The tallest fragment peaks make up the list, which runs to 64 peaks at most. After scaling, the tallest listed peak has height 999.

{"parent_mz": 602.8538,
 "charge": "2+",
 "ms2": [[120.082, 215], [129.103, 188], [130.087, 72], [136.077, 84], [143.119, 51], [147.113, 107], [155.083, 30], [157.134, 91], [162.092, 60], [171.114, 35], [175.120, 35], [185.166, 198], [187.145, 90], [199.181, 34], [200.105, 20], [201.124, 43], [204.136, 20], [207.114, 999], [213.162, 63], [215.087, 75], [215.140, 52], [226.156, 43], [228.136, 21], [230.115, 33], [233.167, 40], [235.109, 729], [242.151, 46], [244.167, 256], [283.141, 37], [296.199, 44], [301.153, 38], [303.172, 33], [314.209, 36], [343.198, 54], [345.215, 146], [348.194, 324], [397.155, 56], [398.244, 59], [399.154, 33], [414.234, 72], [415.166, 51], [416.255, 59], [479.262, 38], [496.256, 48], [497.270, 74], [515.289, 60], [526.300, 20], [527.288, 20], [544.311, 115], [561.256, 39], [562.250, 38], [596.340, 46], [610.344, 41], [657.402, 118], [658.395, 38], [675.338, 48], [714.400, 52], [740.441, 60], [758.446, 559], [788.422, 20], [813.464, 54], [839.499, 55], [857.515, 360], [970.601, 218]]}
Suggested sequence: SFLVTIQATPK
Conf.: firm
Next best: nothing close
Modifications: none
Theoretical neutral mass: 1203.6863 Da
Precursor mass error: +5.6 ppm
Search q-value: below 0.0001
Order not shown by the fragments: S1-F2
Peak labels:
immonium F 120.082
y1-H2O 129.103
y1-NH3 130.087
y1 147.113
internal LV-CO 185.166
internal TI-CO 187.145
internal QA 200.105
internal VT 201.124
a2 207.114
internal LV 213.162
internal TI 215.140
y2-H2O 226.156
b2 235.109
internal IQ 242.151
y2 244.167
internal QAT-H2O 283.141
internal LVT-H2O 296.199
internal QAT 301.153
internal LVT 314.209
internal TIQ 343.198
y3 345.215
b3 348.194
y4-H2O 398.244
internal TIQA 414.234
y4 416.255
y5-H2O 526.300
y5-NH3 527.288
y5 544.311
y6 657.402
y7-H2O 740.441
y7 758.446
y8-H2O 839.499
y8 857.515
y9 970.601

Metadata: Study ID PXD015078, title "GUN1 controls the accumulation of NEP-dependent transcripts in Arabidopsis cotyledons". The sample was prepared from Arabidopsis thaliana. Conditions of this sample: strain: Col-0; genotype: wild type; material: seedlings (cotyledons); treatment: lincomycin; time: 6 days after sowing; extract: soluble protein fraction. Protease used: trypsin. Tandem mass spectra were obtained on Q Exactive.